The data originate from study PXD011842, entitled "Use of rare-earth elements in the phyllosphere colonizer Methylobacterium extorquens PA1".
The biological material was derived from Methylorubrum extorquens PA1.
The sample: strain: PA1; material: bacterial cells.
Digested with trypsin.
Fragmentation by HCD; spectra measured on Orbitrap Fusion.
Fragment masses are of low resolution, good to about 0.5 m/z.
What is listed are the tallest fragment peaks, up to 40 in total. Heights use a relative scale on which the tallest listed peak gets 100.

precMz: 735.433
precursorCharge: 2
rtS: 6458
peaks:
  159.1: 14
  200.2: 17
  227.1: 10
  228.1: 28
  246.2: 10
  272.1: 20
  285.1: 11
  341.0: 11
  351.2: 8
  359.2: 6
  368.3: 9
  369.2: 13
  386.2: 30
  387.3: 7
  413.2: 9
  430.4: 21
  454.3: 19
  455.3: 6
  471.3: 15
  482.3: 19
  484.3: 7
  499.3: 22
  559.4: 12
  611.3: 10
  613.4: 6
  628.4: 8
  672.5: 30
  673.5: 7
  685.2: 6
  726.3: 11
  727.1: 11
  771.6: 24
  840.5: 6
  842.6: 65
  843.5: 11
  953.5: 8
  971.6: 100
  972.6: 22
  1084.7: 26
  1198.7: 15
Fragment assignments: [(246.2, "y2"), (359.2, "y3"), (430.4, "y4"), (559.4, "y5"), (672.5, "y6"), (771.6, "y7"), (842.6, "y8"), (971.6, "y9"), (1084.7, "y10"), (1198.7, "y11"), (685.2, "y13 2+"), (159.1, "b2"), (272.1, "b3"), (386.2, "b4"), (499.3, "b5"), (628.4, "b6"), (228.1, "y2-H2O"), (953.5, "y9-H2O"), (368.3, "b4-H2O"), (369.2, "b4-NH3"), (482.3, "b5-NH3"), (611.3, "b6-NH3"), (471.3, "a5"), (726.3, "precursor-H2O 2+"), (387.3, "b4 iso1"), (673.5, "y6 iso1"), (843.5, "y8 iso1"), (972.6, "y9 iso1")]
Call: TGLNIEAVLEAIVK
Confidence: firm
Modified residues: none | Monoisotopic mass: 1468.8501 Da | Intensity explained: 82% | Cleavages seen: 12 of 13 | Protein match: Elongation factor 4 (lepA, B7KR78) | Location: 170-183 | Organism: Methylorubrum extorquens | Measured neutral mass: 1468.851 Da